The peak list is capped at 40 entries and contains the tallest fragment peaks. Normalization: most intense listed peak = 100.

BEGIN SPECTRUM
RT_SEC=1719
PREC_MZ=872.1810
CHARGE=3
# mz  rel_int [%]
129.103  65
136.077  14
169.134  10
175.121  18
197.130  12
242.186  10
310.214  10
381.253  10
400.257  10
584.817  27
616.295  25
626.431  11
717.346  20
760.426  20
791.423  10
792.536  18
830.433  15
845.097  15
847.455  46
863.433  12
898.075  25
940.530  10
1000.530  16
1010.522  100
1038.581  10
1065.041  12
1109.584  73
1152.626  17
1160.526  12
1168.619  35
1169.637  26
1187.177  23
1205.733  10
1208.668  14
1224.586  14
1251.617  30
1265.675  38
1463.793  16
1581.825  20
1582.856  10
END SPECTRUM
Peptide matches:
  KIPVLAIGKIPAGSTPAGLITPDQEK [0.90]
Chemical formula: C119H204N30O35
Share of listed intensity explained: 34%
Backbone bonds with an ion: 8 of 25
Organism: Acididesulfobacillus acetoxydans
Precursor neutral mass: 2613.521 Da
Residues the ladder does not order: K1-I2, P3-G8, K9-I10, P11-T15, P16-A17, G18-L19, P22-K26
Fragment matches:
616.30,y5+
717.35,y6+
830.43,y7+
1000.53,y9+
1168.62,y11+
584.82,y11++
1581.83,y16+
791.42,y16++
1187.18,y24++
242.19,b2+
792.54,b8+
129.10,y1-H2O+
310.21,int(IPV)
381.25,int(PVLA)
Probably co-isolated: TKAVLINSPNNPTGVVYSEETILR, charge 3, m/z 872.47; its peaks: y1+ 175.12, b4+ 400.26, y6+ 760.43, y7+ 847.46, y8+ 1010.52, y9+ 1109.58, y11+ 1265.68

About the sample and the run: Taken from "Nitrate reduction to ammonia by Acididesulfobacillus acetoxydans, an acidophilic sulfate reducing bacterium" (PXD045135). The biological source of the sample is Acididesulfobacillus acetoxydans. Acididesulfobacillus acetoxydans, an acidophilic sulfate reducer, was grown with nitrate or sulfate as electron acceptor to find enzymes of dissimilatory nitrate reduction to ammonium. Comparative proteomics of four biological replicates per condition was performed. Sample conditions: strain: DSM 29876; material: cells; medium: anoxic basal medium with glycerol and yeast extract; time: mid-exponential phase; treatment: nitrate as electron acceptor (20 mM nitrate). Enzyme used for proteolysis: trypsin. Instrument and fragmentation method: Orbitrap Exploris 480, HCD.